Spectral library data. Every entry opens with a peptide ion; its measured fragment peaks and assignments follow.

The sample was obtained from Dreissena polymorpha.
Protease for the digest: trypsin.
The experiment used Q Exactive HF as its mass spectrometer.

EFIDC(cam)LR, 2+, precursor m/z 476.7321
70.066  11
72.081  27
74.061  2
84.045  4 imm. E-H2O
84.081  10
86.097  100 imm. L/I
102.055  6 a1
104.053  6
110.071  4
120.072  2
120.081  32 imm. F
127.087  8
129.102  15
130.086  4
133.061  2
136.076  14
143.118  30
147.113  10
155.118  1
158.092  2 y1-NH3
169.061  1
171.113  8
175.091  9
175.119  20 y1
183.113  1
183.149  2
186.090  6
197.129  5
201.123  4 int ID-CO
203.086  8
203.120  7
204.102  2
213.160  2
219.117  1
229.119  4 int ID
231.113  27
233.165  2
239.095  4
244.166  2
249.095  2
249.123  30 a2
259.108  5 b2-H2O
260.198  3
271.177  2 y2-NH3
276.065  3 int DC(cam)
277.117  4 b2
288.202  5 y2
298.139  2
308.197  2
340.152  4
358.158  2
375.233  1
389.150  3 int IDC(cam)
407.264  7
423.258  2
448.233  31 y3
545.250  2 y4-H2O
563.161  2
563.261  54 y4
573.248  1
650.423  4
652.371  2
676.346  26 y5
781.414  4
Match confidence: 99%

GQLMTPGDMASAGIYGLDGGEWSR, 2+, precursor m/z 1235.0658
175.119  16 y1
186.089  54 b2
204.086  52
233.095  13 int MT
242.113  4
245.131  4 int LM
262.151  5 y2
269.125  6
270.109  23 int PGD
287.134  20 int ASAG
299.171  64 b3
307.144  4
325.150  10
337.187  4
346.180  14 int LMT
354.213  6
355.199  4
366.139  4
372.223  4
400.219  6
401.144  4
418.176  5
430.214  6 b4
438.234  12
444.192  4
448.232  17 y3
472.183  17 int PGDMA
496.225  5
513.249  4 b5-H2O
531.256  6 b5
612.247  4
630.256  5
634.293  4 y5
691.317  98 y6
772.372  4 a8
782.344  3 b8-H2O
800.361  5 b8
806.342  24 y7
919.431  6 y8
960.929  5 y19-H2O++
969.937  14 y19++
970.440  25 y19++ iso1
976.444  45 y9
1020.462  4 y20++
1139.506  53 y10
1252.600  6 y11
1253.581  5
1309.619  52 y12
1310.602  30
1311.629  5
1380.646  28 y13
1467.695  50 y14
1538.730  32 y15
1539.708  23
1540.757  5
1669.781  26 y16
1671.750  10
1841.810  11 y18
1920.871  5 y19-H2O
1921.833  4 y19-NH3
1938.875  100 y19
2039.915  14 y20
2170.938  4 y21
Match confidence: 99%

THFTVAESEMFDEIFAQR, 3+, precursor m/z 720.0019
157.134  28
159.092  39
169.133  9
173.128  15 int TV-CO
175.119  55 y1
185.128  26
185.165  64
199.071  17 int ES-H2O
199.181  24
201.122  27 int TV
213.159  26
217.081  18 int ES
227.175  17
239.113  41 b2
245.076  16 int DE
249.159  18
256.128  17
260.195  19
263.101  18 int FD
274.141  13
282.107  19
294.181  15
298.211  14
300.119  43
303.176  15 y2
374.213  43 y3
386.183  24 b3
399.224  32
423.262  29
469.224  17 b4-H2O
487.229  19 b4
504.258  15 y4-NH3
521.283  100 y4
540.287  11
568.290  28 b5-H2O
582.321  9
586.297  23 b5
634.370  39 y5
635.364  15
653.360  33
657.339  30 b6
696.397  49
697.388  30
718.379  24
745.400  16 y6-H2O
755.427  20
763.412  43 y6
779.426  14
786.379  39 b7
843.463  38
855.403  19 b8-H2O
868.508  14
869.525  13
878.436  78 y7
897.476  15
904.434  20
967.569  18
967.963  20
968.441  32
984.441  33 b9-H2O
1002.452  33 b9
1025.504  65 y8
1067.496  24
1156.549  19 y9
Match confidence: 99%